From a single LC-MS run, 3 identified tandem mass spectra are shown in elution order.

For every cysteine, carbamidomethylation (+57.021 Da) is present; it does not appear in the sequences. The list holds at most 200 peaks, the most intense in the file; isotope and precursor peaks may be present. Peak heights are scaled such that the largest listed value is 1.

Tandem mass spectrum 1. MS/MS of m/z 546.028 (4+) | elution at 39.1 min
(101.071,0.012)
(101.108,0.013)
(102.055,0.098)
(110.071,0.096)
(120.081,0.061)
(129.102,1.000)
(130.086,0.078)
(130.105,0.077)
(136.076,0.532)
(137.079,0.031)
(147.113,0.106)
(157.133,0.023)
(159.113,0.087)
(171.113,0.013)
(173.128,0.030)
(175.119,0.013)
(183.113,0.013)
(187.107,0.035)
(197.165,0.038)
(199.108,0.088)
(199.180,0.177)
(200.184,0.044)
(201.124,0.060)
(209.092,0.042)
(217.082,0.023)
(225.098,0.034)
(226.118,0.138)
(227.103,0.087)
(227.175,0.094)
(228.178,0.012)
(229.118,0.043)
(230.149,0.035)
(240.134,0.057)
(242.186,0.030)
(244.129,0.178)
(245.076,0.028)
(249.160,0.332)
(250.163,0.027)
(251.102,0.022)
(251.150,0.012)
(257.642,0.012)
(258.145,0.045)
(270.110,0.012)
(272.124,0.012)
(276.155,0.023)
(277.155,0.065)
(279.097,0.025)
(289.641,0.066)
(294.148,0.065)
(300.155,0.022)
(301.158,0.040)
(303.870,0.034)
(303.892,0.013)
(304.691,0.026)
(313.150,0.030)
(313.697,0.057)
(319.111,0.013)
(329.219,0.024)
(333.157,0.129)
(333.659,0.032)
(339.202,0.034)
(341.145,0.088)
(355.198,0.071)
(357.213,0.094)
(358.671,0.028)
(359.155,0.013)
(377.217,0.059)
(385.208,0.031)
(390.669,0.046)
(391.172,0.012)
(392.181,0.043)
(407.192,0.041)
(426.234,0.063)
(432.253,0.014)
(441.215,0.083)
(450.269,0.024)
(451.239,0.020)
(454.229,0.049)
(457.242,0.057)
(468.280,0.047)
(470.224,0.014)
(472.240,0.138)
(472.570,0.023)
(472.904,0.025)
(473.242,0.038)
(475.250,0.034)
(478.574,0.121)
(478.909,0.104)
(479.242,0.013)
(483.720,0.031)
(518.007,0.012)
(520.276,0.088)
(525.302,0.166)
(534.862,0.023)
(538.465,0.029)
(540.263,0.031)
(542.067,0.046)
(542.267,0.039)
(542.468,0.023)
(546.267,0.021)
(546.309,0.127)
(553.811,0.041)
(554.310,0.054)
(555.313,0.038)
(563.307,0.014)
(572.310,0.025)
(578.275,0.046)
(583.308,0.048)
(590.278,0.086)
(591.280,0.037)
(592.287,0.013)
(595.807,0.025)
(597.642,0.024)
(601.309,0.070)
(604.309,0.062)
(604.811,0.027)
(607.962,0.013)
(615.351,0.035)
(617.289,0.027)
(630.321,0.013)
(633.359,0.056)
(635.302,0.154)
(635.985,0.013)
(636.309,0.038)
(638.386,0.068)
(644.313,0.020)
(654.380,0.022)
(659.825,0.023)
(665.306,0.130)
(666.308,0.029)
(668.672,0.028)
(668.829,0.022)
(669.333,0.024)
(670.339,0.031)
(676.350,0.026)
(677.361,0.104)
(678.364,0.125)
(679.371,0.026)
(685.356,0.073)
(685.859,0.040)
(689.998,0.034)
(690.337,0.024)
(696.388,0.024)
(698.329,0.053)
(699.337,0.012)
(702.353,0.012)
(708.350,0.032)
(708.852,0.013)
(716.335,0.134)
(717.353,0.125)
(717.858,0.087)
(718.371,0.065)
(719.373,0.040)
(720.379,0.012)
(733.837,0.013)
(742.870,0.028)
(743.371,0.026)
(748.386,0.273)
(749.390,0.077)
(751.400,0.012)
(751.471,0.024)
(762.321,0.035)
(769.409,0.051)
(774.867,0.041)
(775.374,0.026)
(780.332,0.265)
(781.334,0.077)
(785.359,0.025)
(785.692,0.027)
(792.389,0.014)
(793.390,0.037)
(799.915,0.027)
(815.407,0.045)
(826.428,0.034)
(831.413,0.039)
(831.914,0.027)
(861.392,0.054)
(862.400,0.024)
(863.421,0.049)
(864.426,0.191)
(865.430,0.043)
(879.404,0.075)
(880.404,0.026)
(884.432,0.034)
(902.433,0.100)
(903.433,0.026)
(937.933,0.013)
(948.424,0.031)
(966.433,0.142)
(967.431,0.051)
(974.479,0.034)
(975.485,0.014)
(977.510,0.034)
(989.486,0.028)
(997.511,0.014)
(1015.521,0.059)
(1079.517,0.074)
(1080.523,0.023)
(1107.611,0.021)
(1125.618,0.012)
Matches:
1) LYDKIDPEKLSVN[Deamidated]SHFM[Oxidation]K - very high
Calculated monoisotopic mass: 2180.0824 Da
Cleavages seen: 16 of 17
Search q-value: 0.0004
Source protein: Acyl carrier protein, mitochondrial (NDUFAB1, O14561)
Stretches of unproven order: L1-Y2
Assignments:
- y1, 147.11
- y2, 294.15
- y3, 441.22
- y4, 578.28
- y4++, 289.64
- y5, 665.31
- y5++, 333.16
- y6, 780.33
- y6++, 390.67
- y7, 879.40
- y8, 966.43
- y8++, 483.72
- y9, 1079.52
- y9++, 540.26
- y10++, 604.31
- y11++, 668.83
- y12++, 717.35
- y12+++, 478.57
- y13++, 774.87
- y14++, 831.41
- b2, 277.16
- b3, 392.18
- b4, 520.28
- b5, 633.36
- b6, 748.39
- b8, 974.48
- y1-H2O, 129.10
- y1-NH3, 130.09
- y2-CH4SO, 230.15
- y3-CH4SO, 377.22
- y4-CH4SO++, 257.64
- y5-CH4SO, 601.31
- y5-CH4SO++, 301.16
- y6-CH4SO, 716.34
- y6-H2O, 762.32
- y6-CH4SO++, 358.67
- y7-CH4SO, 815.41
- y7-H2O, 861.39
- y8-CH4SO, 902.43
- y8-H2O, 948.42
- y9-CH4SO, 1015.52
- y10-CH4SO++, 572.31
- y11-H2O++, 659.83
- y12-CH4SO++, 685.36
- y12-H2O++, 708.35
- y13-CH4SO++, 742.87
- b5-H2O, 615.35
- a2, 249.16
- KLS internal, 329.22
- PEK internal, 355.20
- DKI internal, 357.21
- YDK internal, 407.19
- PEKL internal, 468.28
- DPEK internal, 470.22
- DKID internal, 472.24
- PEKLS internal, 555.31
- PEKLSV internal, 654.38
- K immonium, 101.11
- E immonium, 102.06
- H immonium, 110.07
- F immonium, 120.08
- Y immonium, 136.08
- y1-H2O isotope, 130.11
- Y immonium isotope, 137.08
- a2 isotope, 250.16
- y5++ isotope, 333.66
- y6++ isotope, 391.17
- DKID internal isotope, 473.24
- y12+++ isotope, 478.91
- y12+++ 2nd isotope, 479.24
- y10++ isotope, 604.81
- y5 isotope, 666.31
- y11++ isotope, 669.33
- y12-CH4SO++ isotope, 685.86
- y12-H2O++ isotope, 708.85
- y12++ isotope, 717.86
- y13-CH4SO++ isotope, 743.37
- b6 isotope, 749.39
- y13++ isotope, 775.37
- y6 isotope, 781.33
- y14++ isotope, 831.91
- y7-H2O isotope, 862.40
- y7 isotope, 880.40
- y8-CH4SO isotope, 903.43
- y8 isotope, 967.43
- b8 isotope, 975.49
- y9 isotope, 1080.52

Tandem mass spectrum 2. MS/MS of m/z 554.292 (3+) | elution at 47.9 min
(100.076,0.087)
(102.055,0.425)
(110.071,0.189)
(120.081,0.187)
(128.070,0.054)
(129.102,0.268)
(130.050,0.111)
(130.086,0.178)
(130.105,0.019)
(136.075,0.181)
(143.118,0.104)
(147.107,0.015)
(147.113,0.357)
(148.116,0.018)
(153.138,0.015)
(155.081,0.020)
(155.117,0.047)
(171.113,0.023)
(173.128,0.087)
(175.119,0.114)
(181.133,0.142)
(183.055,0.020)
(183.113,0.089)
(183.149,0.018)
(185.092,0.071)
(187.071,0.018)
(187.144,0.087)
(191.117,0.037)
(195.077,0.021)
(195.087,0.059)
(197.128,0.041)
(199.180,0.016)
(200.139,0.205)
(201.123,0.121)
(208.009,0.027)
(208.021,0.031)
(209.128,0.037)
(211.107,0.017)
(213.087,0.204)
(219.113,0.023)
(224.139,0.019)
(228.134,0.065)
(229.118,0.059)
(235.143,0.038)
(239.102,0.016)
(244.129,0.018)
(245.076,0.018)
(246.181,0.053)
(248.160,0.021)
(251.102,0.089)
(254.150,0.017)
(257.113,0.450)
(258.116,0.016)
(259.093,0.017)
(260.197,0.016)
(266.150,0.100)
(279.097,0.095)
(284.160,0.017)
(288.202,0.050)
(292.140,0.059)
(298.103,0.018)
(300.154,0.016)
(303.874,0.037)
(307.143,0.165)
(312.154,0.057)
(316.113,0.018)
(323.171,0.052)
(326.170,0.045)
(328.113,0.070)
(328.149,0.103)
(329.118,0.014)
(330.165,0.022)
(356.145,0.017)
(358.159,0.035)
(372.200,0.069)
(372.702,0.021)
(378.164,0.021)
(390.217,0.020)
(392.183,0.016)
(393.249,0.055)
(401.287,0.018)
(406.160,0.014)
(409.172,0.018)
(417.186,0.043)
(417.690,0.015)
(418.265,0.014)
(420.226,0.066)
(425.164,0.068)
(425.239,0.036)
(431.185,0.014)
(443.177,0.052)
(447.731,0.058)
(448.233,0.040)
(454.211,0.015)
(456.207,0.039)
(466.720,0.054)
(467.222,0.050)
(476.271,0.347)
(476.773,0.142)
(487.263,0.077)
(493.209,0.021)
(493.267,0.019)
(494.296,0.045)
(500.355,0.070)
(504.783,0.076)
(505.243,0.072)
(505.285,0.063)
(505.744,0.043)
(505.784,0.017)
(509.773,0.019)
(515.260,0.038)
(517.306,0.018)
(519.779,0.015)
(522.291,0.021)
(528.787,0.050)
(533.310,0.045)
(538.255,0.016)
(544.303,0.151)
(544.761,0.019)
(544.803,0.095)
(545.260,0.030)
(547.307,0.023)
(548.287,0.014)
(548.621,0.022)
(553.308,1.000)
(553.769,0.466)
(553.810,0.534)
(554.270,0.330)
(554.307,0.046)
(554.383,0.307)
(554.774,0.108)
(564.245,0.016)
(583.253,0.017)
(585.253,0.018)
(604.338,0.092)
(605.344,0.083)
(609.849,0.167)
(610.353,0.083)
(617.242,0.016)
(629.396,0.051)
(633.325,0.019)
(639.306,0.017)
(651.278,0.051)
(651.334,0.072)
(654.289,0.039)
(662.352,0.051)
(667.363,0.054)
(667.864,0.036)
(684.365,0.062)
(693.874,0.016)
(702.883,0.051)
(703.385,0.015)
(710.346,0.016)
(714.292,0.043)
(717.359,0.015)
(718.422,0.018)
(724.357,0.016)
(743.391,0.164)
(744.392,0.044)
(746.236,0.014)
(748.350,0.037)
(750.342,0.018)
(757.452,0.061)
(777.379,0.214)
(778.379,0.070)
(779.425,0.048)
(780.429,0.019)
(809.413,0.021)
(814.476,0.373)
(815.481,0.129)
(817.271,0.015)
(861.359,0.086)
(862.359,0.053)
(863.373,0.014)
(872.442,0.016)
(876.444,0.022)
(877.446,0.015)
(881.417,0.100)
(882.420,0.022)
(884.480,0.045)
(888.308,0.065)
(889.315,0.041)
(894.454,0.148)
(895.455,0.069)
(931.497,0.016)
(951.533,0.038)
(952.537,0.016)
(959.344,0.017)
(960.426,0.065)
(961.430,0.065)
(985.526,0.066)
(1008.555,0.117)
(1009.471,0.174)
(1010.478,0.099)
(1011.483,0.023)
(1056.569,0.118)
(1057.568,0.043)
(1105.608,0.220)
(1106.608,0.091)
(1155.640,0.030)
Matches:
1) [Formyl]-VEADIPGHGQEVLIR - high
Calculated monoisotopic mass: 1659.8580 Da
Cleavages seen: 14 of 14
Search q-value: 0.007
Source protein: Myoglobin (MB, P02144)
Stretches of unproven order: none
Assignments:
- y1, 175.12
- y2, 288.20
- y3, 401.29
- y4, 500.36
- y5, 629.40
- y6, 757.45
- y7, 814.48
- y8, 951.53
- y8++, 476.27
- y9, 1008.56
- y9++, 504.78
- y10, 1105.61
- y11++, 609.85
- y12++, 667.36
- y13++, 702.88
- b1, 128.07
- b2, 257.11
- b3, 328.15
- b4, 443.18
- y10-H2O++, 544.30
- y13-H2O++, 693.87
- b2-H2O, 239.10
- b4-H2O, 425.16
- b5-H2O, 538.26
- a1, 100.08
- a2, 229.12
- a3, 300.15
- p-H2O+++, 548.29
- p-NH3+++, 548.62
- PGH internal, 292.14
- EAD-H2O internal, 298.10
- EAD internal, 316.11
- DIP internal, 326.17
- E immonium, 102.06
- H immonium, 110.07
- b2 isotope, 258.12
- y8++ isotope, 476.77
- y9++ isotope, 505.29
- y9++ 2nd isotope, 505.78
- y10-H2O++ isotope, 544.80
- y11++ isotope, 610.35
- y12++ isotope, 667.86
- y13++ isotope, 703.39
- y7 isotope, 815.48
- y8 isotope, 952.54
- y10 isotope, 1106.61

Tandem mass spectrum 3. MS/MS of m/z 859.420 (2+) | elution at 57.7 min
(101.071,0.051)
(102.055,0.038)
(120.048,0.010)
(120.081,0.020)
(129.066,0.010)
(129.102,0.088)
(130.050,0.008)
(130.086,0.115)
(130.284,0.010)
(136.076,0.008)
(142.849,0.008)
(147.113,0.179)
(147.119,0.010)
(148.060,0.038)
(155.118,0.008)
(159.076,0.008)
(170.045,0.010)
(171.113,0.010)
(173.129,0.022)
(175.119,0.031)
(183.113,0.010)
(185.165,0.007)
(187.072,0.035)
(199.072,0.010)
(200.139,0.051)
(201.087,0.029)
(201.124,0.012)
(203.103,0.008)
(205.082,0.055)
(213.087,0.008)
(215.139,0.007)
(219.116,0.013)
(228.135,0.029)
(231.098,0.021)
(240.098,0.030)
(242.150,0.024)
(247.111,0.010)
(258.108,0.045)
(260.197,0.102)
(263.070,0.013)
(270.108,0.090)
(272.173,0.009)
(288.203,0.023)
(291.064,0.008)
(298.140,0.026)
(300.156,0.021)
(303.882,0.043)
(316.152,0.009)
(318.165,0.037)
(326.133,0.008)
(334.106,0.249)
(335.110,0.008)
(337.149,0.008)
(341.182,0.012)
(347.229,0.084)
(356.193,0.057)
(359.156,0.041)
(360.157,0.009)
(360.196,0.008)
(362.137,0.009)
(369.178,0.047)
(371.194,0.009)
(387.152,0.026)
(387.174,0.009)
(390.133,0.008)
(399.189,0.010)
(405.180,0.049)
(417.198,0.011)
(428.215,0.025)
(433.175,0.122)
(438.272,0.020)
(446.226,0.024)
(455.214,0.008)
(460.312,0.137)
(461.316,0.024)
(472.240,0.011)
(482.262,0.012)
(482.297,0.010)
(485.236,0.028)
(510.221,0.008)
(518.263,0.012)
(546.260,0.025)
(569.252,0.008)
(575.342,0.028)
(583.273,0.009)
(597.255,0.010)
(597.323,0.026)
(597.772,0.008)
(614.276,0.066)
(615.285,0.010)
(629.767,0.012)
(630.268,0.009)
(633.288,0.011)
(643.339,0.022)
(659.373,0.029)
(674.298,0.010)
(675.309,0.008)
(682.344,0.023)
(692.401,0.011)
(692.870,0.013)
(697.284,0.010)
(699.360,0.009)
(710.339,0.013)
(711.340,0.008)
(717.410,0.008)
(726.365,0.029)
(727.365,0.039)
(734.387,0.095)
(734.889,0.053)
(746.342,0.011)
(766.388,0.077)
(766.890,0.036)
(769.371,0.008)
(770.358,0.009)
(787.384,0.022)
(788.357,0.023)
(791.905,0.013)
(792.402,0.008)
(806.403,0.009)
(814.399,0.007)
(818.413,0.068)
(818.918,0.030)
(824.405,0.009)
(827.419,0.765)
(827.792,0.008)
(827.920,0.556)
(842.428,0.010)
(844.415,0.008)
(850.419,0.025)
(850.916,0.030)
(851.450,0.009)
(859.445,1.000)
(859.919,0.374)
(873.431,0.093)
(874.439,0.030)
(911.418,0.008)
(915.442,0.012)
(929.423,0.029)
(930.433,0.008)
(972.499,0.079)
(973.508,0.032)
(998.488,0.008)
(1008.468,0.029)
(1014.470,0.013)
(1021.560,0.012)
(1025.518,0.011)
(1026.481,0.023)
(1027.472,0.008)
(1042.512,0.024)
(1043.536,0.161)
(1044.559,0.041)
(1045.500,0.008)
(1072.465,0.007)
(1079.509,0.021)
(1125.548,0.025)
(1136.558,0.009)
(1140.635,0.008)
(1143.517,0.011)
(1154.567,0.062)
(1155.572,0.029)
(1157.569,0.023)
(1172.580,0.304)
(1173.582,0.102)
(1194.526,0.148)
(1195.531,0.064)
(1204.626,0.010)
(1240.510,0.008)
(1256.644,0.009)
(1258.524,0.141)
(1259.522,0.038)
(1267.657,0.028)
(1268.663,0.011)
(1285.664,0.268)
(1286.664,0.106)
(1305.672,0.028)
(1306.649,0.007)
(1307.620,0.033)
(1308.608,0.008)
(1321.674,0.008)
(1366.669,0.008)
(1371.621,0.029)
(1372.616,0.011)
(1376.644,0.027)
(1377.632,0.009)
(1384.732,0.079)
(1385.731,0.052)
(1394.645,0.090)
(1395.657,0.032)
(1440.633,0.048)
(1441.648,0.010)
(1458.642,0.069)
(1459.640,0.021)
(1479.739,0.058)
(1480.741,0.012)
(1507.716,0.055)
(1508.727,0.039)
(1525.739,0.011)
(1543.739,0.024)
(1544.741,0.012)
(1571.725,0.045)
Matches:
1) ADM[Oxidation]VIEAVFEDLSLK with a sodium ion in place of a proton (+21.982 Da); the site is not settled - high
Source protein: Trifunctional enzyme subunit alpha, mitochondrial (HADHA, P40939)
Assignments:
- y1, 147.11
- y2, 260.20
- y3, 347.23
- y4, 460.31
- y5, 575.34
- y6, 726.37
- y7, 873.43
- y8, 972.50
- y9, 1043.54
- y10, 1172.58
- y11, 1285.66
- y11++, 643.34
- y12, 1384.73
- y12++, 692.87
- y13++, 766.39
- b2, 187.07
- b3, 334.11
- b4, 433.18
- b5, 546.26
- b7, 746.34
- b11, 1258.52
- b12, 1371.62
- b13, 1458.64
- b14, 1571.73
- y1-H2O, 129.10
- y1-NH3, 130.09
- y7-H2O++, 428.22
- y9-H2O, 1025.52
- y10-H2O, 1154.57
- y11-H2O, 1267.66
- y13-CH4SO++, 734.39
- b3-CH4SO, 270.11
- b4-CH4SO, 369.18
- b5-CH4SO, 482.26
- b7-CH4SO, 682.34
- b11-CH4SO, 1194.53
- b11-H2O, 1240.51
- b12-CH4SO, 1307.62
- b13-CH4SO, 1394.65
- b13-H2O, 1440.63
- a2, 159.08
- a4, 405.18
- a5, 518.26
- a14, 1543.74
- p-CH4SO++, 827.42
- p-H2O++, 850.42
- AV internal, 171.11
- LS-CO internal, 173.13
- LS-H2O internal, 183.11
- EA internal, 201.09
- LS internal, 201.12
- M[Oxidation]V-CO internal, 219.12
- M[Oxidation]V internal, 247.11
- DM[Oxidation] internal, 263.07
- DLS-H2O internal, 298.14
- EAV internal, 300.16
- DLS internal, 316.15
- M[Oxidation]VI internal, 360.20
- DM[Oxidation]V internal, 362.14
- E immonium, 102.06
- F immonium, 120.08
- b3 isotope, 335.11
- y4 isotope, 461.32
- y13-CH4SO++ isotope, 734.89
- y13++ isotope, 766.89
- p-CH4SO++ isotope, 827.92
- p-H2O++ isotope, 850.92
- y7 isotope, 874.44
- y8 isotope, 973.51
- y10-H2O isotope, 1155.57
- y10 isotope, 1173.58
- b11-CH4SO isotope, 1195.53
- b11 isotope, 1259.52
- y11-H2O isotope, 1268.66
- y11 isotope, 1286.66
- b12 isotope, 1372.62
- y12 isotope, 1385.73
- b13-CH4SO isotope, 1395.66
- b13-H2O isotope, 1441.65
- b13 isotope, 1459.64
- a14 isotope, 1544.74

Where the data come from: The sample derives from Homo sapiens. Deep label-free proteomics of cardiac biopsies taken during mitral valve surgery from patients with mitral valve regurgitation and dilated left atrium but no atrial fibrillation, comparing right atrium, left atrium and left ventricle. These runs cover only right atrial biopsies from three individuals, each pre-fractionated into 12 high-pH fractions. Conditions of this sample: material: right atrium biopsy; clinical group: mitral valve regurgitation; fraction: 1. Digestion protease: trypsin. Run on Q Exactive, fragmented with HCD.